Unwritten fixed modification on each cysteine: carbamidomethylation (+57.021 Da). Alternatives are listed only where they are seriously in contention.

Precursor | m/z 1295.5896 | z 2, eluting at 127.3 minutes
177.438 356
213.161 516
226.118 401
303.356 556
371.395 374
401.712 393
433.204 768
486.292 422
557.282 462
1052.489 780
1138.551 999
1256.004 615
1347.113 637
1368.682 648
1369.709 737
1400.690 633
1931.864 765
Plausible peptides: {"LVMEGEPTDMSVYSYVQLDGDNK": "tentative, 60%"}
Observed mass: 2589.165 Da
Interpreted peaks:
433.20 y_4
1138.55 y_10
1400.69 y_12
1931.86 y_17
213.16 b_2

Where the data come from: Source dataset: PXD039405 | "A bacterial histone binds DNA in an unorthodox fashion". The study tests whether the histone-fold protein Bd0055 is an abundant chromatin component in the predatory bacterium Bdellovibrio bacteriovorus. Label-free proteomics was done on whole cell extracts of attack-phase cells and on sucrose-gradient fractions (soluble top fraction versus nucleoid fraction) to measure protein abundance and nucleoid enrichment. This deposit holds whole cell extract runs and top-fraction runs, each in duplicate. The sample: organism: Bdellovibrio bacteriovorus; material: cells; extract: whole cell extract; method: Q Exactive, HCD, 120 min gradient. Enzyme: trypsin. Fragmentation used: HCD.